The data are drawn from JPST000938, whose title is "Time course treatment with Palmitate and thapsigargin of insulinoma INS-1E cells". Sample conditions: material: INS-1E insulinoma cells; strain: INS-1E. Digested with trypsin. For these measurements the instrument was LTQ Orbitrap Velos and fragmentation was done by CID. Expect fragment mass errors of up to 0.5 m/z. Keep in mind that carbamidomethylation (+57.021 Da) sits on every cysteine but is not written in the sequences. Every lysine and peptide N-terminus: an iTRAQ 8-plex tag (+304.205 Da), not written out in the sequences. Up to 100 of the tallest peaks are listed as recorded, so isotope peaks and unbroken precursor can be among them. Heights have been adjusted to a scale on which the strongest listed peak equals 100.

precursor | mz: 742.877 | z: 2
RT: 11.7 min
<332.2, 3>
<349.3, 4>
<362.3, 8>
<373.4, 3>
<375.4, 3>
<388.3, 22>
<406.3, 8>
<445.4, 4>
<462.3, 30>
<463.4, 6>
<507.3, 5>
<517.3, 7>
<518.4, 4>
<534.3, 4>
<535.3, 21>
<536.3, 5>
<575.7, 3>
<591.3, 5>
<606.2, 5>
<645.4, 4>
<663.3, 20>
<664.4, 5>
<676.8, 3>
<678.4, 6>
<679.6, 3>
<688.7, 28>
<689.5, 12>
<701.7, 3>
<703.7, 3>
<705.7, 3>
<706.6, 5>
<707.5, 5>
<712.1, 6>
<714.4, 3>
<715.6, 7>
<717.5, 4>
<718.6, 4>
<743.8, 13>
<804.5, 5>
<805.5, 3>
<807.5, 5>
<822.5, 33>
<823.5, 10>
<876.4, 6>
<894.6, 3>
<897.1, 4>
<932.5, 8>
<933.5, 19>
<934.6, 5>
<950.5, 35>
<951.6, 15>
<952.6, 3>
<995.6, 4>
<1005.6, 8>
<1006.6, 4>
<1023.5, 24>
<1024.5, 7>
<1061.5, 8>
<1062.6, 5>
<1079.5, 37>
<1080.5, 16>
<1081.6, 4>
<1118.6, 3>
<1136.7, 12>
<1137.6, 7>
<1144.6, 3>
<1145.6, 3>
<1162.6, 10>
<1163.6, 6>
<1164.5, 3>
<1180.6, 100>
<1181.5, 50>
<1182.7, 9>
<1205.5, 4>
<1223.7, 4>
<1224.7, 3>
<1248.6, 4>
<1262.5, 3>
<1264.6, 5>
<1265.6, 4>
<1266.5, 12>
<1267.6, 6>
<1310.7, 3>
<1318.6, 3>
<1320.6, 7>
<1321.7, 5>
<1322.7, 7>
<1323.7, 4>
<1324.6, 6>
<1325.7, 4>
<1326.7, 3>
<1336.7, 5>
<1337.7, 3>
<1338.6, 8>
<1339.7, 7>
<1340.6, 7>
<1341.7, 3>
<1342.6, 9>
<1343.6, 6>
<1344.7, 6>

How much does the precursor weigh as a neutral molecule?
1483.739 Da, calculated as (m/z − 1.00728) × 2.

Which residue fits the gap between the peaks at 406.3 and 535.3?
The distance between the peaks is 129.0, which fits the residue mass of glutamate (E), 129.0.

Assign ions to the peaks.
y3	349.3
y4	462.3
y5	591.3
y6	678.4
y8	822.5
y9	950.5
y10	1079.5
b1	406.3
b2	535.3
b3	663.3
b5	807.5
b6	894.6
b7	1023.5
b8	1136.7
b9	1223.7
b10	1310.7
y3-17	332.2
y7-18	717.5
y9-18	932.5
y9-17	933.5
y10-18	1061.5
b2-18	517.3
b3-18	645.4
b6-18	876.4
b7-18	1005.6
b8-18	1118.6
a2	507.3
y4 isotope	463.4
b2 isotope	536.3
b3 isotope	664.4
y6 isotope	679.6
y8 isotope	823.5
y9-17 isotope	934.6
y9 isotope	951.6
b7-18 isotope	1006.6
b7 isotope	1024.5
y10 isotope	1080.5
b8 isotope	1137.6
b9 isotope	1224.7

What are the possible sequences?
TEQSGSELSSR
Confidence: secure

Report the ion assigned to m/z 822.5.
Peak at m/z 822.5, assigned y8: the last 8 residues (SGSELSSR), charge 1+.